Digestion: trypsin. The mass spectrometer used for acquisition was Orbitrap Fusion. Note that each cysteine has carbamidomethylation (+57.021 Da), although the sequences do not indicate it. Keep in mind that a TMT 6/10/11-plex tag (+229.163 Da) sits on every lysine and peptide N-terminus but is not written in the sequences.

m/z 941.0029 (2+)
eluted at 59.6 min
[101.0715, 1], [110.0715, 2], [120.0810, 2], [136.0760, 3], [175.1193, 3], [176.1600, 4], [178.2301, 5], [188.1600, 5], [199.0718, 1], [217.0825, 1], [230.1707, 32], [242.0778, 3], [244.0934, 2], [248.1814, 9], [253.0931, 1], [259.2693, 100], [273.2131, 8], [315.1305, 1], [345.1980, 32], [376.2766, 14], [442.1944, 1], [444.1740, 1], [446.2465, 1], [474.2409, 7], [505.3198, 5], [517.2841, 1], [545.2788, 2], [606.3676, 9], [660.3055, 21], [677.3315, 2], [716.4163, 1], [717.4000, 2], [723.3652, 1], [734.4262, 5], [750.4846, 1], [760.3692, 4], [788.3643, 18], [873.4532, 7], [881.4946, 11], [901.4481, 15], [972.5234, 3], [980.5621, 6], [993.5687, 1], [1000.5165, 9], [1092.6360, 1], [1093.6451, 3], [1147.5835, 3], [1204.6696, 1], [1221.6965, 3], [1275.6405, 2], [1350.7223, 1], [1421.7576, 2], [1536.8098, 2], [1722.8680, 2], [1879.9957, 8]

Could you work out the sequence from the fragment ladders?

Neutral precursor mass: 1879.991 Da, from m/z 941.0029 at charge 2+.

y series, C-terminal end first, starting from the mass of water plus a proton (19.018):
y1 376.2766: +357.2588 = K(+229.16)
y2 505.3198: +129.0432 = E
y3 606.3676: +101.0478 = T
y4 734.4262: +128.0586 = Q
y5 881.4946: +147.0684 = F
y6 980.5621: +99.0675 = V
y7 1093.6451: +113.0830 = L/I
y8 1221.6965: +128.0514 = Q
y(n) 1536.8098: +315.1133 = a gap, perhaps E + W
MH+ exceeds the last y ion by 344.19, corresponding to possibly D, after taking off the terminal +229.16

b series read N-terminus first; origin at a proton (1.007):
b1 345.1980: +344.1907 = possibly D, after taking off the terminal +229.16
b2 474.2409: +129.0429 = E
b3 545.2788: +71.0379 = A
b4 660.3055: +115.0267 = D
b5 788.3643: +128.0588 = Q
b6 901.4481: +113.0838 = L/I
b7 1000.5165: +99.0684 = V
b8 1147.5835: +147.0670 = F
b9 1275.6405: +128.0570 = Q
Taking water and the last b ion from MH+ leaves 587.35 = an unread stretch

So far the sequence reads {344.1907}EADQLVFQTEK, with masses in place of the unread parts. L stands for leucine or isoleucine, which have the same mass.

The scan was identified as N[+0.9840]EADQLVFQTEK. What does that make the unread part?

Gap 344.1907 -> [+229.1629]-N[+0.9840] (344.190)
Whole peptide: calculated 1879.993 Da, measured 1879.991.

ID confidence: 0.99
Assigned peaks:
101.0715  Q immonium
120.0810  F immonium
230.1707  tag ion
244.0934  int(DQ)
315.1305  int(ADQ)
345.1980  b(1)
376.2766  y(1)
444.1740  int(EADQ)
446.2465  a(2)
474.2409  b(2)
505.3198  y(2)
517.2841  a(3)
545.2788  b(3)
606.3676  y(3)
660.3055  b(4)
716.4163  y(4)-H2O
717.4000  y(4)-NH3
734.4262  y(4)
760.3692  a(5)
788.3643  b(5)
873.4532  a(6)
881.4946  y(5)
901.4481  b(6)
972.5234  a(7)
980.5621  y(6)
1000.5165  b(7)
1093.6451  y(7)
1147.5835  b(8)
1204.6696  y(8)-NH3
1221.6965  y(8)
1275.6405  b(9)
1536.8098  y(11)